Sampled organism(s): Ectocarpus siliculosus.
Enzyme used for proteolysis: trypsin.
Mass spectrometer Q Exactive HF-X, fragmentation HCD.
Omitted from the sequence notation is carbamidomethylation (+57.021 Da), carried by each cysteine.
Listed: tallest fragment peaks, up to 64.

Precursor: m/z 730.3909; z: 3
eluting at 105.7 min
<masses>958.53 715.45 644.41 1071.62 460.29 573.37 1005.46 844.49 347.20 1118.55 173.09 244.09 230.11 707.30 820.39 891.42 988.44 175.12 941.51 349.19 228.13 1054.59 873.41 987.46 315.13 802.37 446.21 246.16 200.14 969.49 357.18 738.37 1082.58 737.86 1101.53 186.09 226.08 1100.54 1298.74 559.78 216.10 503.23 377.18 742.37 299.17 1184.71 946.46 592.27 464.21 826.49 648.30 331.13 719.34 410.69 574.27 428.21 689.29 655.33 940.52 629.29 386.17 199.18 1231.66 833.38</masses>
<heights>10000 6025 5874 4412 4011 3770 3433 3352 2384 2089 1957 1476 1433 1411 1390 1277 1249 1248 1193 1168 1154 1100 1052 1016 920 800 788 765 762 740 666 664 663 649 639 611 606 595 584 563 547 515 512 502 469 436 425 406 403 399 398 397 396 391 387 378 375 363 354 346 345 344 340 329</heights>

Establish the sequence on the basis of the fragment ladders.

The precursor ion (m/z 730.3909, charge 3+) has a neutral mass of 2188.151 Da.

y series (read from the C-terminus; start 19.018, water plus a proton):
y1 175.12: +156.10 = R
y2 246.16: +71.04 = A
y3 347.20: +101.04 = T
y4 460.29: +113.09 = L/I
y5 573.37: +113.08 = L/I
y6 644.41: +71.04 = A
y7 715.45: +71.04 = A
y8 844.49: +129.04 = E
y9 958.53: +114.04 = N
y10 1071.62: +113.09 = L/I
y11 1184.71: +113.09 = L/I
y12 1298.74: +114.03 = N
Step from the final y ion to the whole peptide (MH+): 890.42 = a gap, not read here

The b series goes from the N-terminus, and its starting value is a proton (1.007):
b2 173.09: +172.08 = possibly A + T
b3 230.11: +57.02 = G
b4 377.18: +147.07 = F
b5 464.21: +87.03 = S
b? 592.27: +128.06 = possibly Q, or A + G
b? 707.30: +115.03 = D
b? 820.39: +113.09 = L/I
b? 891.42: +71.03 = A
b? 1005.46: +114.04 = N
b? 1118.55: +113.09 = L/I

Result: (172.08 Da)GFS(128.06 Da)DLANLLNEAALLTAR, incomplete where a mass is shown. Any L could be I.

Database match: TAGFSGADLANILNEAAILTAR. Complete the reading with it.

172.08 Da is TA, whose residues add up to 172.085.
128.06 Da is GA, whose residues add up to 128.059.
Its calculated mass is 2188.149 Da, and the precursor gives 2188.151.

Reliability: 99%
Peak identities:
173.09 → b2
175.12 → y1
186.09 → internal-AN
200.14 → internal-NI-CO
216.10 → internal-SGA
226.08 → internal-NE-H2O
228.13 → internal-NI
230.11 → b3
244.09 → internal-NE
246.16 → y2
299.17 → internal-LAN
315.13 → internal-NEA
331.13 → internal-SGAD
347.20 → y3
349.19 → a4
357.18 → internal-LNE
377.18 → b4
386.17 → internal-NEAA
460.29 → y4
464.21 → b5
573.37 → y5
574.27 → b7-H2O
592.27 → b7
644.41 → y6
689.29 → b8-H2O
707.30 → b8
715.45 → y7
802.37 → b9-H2O
820.39 → b9
826.49 → y8-H2O
844.49 → y8
873.41 → b10-H2O
891.42 → b10
940.52 → y9-H2O
941.51 → y9-NH3
958.53 → y9
987.46 → b11-H2O
988.44 → b11-NH3
1005.46 → b11
1054.59 → y10-NH3
1071.62 → y10
1100.54 → b12-H2O
1101.53 → b12-NH3
1118.55 → b12
1184.71 → y11
1298.74 → y12